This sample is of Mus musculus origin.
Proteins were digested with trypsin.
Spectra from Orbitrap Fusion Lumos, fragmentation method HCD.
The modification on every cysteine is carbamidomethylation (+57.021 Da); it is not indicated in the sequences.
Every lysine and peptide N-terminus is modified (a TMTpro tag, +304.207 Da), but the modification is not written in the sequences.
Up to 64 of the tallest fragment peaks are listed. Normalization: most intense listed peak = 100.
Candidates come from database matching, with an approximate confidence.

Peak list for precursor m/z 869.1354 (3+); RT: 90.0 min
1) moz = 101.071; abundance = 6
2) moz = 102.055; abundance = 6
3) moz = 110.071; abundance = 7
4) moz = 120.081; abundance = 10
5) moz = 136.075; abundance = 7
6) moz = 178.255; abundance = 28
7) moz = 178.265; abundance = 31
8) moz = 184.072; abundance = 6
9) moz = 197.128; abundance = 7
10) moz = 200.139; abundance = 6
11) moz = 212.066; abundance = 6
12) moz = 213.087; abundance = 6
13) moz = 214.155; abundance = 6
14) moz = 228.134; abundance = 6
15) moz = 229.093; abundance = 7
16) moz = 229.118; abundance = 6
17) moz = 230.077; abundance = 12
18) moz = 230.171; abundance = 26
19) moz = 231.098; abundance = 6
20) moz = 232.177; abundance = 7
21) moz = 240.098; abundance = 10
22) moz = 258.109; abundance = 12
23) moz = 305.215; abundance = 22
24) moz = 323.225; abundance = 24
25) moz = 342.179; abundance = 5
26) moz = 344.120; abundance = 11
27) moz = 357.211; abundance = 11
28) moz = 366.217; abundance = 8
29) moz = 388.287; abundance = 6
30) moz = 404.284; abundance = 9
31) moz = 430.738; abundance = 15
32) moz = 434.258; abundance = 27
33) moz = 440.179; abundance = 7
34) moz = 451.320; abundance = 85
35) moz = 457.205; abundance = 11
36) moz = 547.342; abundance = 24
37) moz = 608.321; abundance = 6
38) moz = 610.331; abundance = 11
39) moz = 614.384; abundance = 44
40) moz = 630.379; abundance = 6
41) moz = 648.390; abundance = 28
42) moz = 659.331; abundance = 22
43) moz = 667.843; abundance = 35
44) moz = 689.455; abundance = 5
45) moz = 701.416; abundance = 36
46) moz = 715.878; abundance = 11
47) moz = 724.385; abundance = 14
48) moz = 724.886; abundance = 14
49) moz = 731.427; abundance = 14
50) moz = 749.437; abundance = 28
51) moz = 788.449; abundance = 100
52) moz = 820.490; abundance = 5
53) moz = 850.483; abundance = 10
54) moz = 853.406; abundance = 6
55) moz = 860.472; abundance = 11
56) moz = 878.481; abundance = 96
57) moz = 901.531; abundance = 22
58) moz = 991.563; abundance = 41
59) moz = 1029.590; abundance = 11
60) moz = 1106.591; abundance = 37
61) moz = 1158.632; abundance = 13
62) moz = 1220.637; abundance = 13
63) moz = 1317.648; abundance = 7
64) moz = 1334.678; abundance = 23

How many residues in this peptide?
The peptide has 17 residues.

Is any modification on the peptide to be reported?
No modification to report.

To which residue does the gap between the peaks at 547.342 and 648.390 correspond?
They sit 101.048 apart, and that matches threonine (T) (residue mass 101.048).

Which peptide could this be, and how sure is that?
ELTTEIDNNIEQISSYK
P(correct): 99%
Runners-up: nothing close

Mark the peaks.
101.071 imm(Q), 102.055 imm(E), 136.075 imm(Y), 200.139 internal NI-CO, 213.087 internal TE-H2O, 228.134 internal NI, 229.093 internal NN, 229.118 internal ID, 230.077 internal DN, 231.098 internal TE, 240.098 internal EQ-H2O, 258.109 internal EQ, 305.215 cleaved tag, 342.179 internal NNI, 344.120 internal DNN, 434.258 b1, 451.320 y1, 457.205 internal IDNN, 547.342 b2, 614.384 y2, 630.379 b3-H2O, 648.390 b3, 701.416 y3, 731.427 b4-H2O, 749.437 b4, 788.449 y4, 850.483 a5, 860.472 b5-H2O, 878.481 b5, 901.531 y5, 991.563 b6, 1029.590 y6, 1106.591 b7, 1158.632 y7, 1220.637 b8, 1317.648 b9-NH3, 1334.678 b9